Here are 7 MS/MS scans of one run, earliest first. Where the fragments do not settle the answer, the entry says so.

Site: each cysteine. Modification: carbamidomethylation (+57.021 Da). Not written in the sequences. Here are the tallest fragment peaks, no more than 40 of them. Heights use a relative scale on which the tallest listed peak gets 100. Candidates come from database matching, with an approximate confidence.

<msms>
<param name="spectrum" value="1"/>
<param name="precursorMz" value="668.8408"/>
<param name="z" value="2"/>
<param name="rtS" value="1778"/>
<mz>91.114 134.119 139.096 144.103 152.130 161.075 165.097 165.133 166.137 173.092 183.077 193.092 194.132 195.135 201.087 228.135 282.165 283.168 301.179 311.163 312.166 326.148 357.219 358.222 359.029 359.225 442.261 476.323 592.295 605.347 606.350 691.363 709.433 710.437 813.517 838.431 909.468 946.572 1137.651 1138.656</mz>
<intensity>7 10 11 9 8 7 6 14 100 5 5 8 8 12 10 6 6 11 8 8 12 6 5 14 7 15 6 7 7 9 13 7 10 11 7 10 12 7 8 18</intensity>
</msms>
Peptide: EAVQAFVESTQK
Estimated confidence: 0.90
Other possibilities: none close
Peaks accounted for: y5 = 592.30 | y6 = 691.36 | y7 = 838.43 | y8 = 909.47 | b2 = 201.09 | b2-H2O = 183.08 | a2 = 173.09

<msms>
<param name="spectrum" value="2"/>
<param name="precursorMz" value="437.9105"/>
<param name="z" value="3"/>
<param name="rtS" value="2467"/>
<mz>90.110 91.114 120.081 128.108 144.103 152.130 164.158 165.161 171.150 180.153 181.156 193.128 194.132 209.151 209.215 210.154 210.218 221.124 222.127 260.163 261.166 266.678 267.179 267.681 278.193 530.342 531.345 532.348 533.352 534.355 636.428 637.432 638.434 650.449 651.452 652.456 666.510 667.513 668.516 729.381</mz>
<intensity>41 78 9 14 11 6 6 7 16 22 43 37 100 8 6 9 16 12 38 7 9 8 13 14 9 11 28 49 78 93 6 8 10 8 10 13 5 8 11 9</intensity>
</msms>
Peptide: VVLDGVFNHVGR
Estimated confidence: 0.20
Other possibilities: VVIDGVFNHVGR (confidence 0.20); VVVDAVFNHVGR (confidence 0.20); something else (confidence 0.40)
Peaks accounted for (first sequence): y6 = 729.38 | a2 = 171.15 | immonium F = 120.08

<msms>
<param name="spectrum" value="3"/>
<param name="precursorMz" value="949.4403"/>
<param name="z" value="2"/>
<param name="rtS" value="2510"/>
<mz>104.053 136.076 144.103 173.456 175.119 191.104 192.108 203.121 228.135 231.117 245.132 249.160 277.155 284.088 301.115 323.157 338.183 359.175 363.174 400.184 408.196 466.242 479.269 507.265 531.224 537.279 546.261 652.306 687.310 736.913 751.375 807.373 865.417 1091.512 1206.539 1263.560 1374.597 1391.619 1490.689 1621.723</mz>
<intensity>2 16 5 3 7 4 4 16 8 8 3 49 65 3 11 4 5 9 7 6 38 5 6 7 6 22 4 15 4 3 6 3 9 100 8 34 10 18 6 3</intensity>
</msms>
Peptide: YIMVQGDPENVDAQYR
Estimated confidence: 0.99
Other possibilities: none close
Peaks accounted for: y1 = 175.12 | y2 = 338.18 | y3 = 466.24 | y4 = 537.28 | y5 = 652.31 | y6 = 751.38 | y7 = 865.42 | y9 = 1091.51 | y9++ = 546.26 | y10 = 1206.54 | y11 = 1263.56 | y12 = 1391.62 | y13 = 1490.69 | y14 = 1621.72 | b2 = 277.16 | b3 = 408.20 | b4 = 507.27 | b7 = 807.37 | y12-NH3 = 1374.60 | y12-H2O++ = 687.31 | a2 = 249.16 | a4 = 479.27 | MV-CO internal = 203.12 | VQ internal = 228.14 | MV internal = 231.12 | IM internal = 245.13 | QGD internal = 301.12 | MVQ internal = 359.18 | VQGD internal = 400.18 | immonium M = 104.05 | immonium Y = 136.08

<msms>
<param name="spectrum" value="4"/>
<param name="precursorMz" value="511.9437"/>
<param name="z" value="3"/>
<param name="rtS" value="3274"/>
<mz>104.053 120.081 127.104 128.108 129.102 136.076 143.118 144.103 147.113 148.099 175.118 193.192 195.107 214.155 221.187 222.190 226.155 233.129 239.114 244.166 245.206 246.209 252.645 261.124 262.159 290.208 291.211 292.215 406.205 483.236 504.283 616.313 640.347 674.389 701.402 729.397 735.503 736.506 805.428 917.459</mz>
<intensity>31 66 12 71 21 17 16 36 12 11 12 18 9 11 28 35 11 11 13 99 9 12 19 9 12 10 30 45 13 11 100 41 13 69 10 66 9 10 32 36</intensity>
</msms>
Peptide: KLGEMGLMGIPYPK
Estimated confidence: 0.99
Other possibilities: none close
Peaks accounted for: y1 = 147.11 | y2 = 244.17 | y4 = 504.28 | y4++ = 252.65 | y6 = 674.39 | y7 = 805.43 | b6 = 616.31 | b7 = 729.40 | b9 = 917.46 | y1-H2O = 129.10 | y2-H2O = 226.16 | a7 = 701.40 | PY-CO internal = 233.13 | PY internal = 261.12 | immonium M = 104.05 | immonium Y = 136.08

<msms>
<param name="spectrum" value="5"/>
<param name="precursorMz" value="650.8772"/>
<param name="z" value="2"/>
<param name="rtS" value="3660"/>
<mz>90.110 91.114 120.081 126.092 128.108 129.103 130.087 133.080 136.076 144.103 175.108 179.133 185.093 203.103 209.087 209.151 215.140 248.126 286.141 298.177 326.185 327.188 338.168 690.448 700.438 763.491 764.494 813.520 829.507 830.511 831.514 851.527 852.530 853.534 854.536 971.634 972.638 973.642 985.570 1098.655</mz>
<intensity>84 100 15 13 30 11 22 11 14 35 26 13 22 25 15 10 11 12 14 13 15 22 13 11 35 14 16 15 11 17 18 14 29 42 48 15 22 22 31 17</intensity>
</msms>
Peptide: TTLGDLGALQALK
Estimated confidence: 0.90
Other possibilities: none close
Peaks accounted for: y7 = 700.44 | y8 = 813.52 | y10 = 985.57 | y11 = 1098.66 | b2 = 203.10 | y1-H2O = 129.10 | y1-NH3 = 130.09 | b2-H2O = 185.09 | b3-H2O = 298.18 | a2 = 175.11 | LGD internal = 286.14

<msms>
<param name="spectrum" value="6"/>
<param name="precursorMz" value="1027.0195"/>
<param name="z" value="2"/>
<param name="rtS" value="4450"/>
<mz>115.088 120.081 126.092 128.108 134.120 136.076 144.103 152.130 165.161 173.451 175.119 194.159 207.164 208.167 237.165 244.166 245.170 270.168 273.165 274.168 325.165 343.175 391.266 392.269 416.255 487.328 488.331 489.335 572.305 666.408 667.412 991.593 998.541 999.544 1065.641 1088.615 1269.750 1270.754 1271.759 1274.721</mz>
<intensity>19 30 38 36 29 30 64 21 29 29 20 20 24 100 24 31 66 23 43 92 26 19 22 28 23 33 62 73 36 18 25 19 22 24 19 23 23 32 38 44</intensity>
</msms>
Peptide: FDNDSTVSVDTLIETGIVK
Estimated confidence: 0.60
Other possibilities: something else (confidence 0.40)
Peaks accounted for: y10 = 1088.62 | y12 = 1274.72 | immonium F = 120.08

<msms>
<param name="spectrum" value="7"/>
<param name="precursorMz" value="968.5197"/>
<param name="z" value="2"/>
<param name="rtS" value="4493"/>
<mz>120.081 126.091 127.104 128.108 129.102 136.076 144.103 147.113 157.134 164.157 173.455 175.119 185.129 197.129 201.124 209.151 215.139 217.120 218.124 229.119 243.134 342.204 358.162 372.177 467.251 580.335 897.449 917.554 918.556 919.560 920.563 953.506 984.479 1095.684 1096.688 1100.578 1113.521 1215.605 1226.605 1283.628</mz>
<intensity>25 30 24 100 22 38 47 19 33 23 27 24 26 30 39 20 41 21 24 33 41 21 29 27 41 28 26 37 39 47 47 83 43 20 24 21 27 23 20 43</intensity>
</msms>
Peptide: AIADLGVDMLAAGIGNIHGK
Estimated confidence: 0.50
Other possibilities: something else (confidence 0.50)
Peaks accounted for: y1 = 147.11 | b2 = 185.13 | y1-H2O = 129.10 | a2 = 157.13

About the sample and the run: The sample: organism: mouse cecal microbiota; treatment: 100% U-13C glucose labelling; medium: deoxygenated M9 medium with 0.3 g/L sodium thioglycolate; setting: anaerobic incubation. Protease: trypsin. MS2 spectra: HCD, acquired on Orbitrap Fusion Lumos.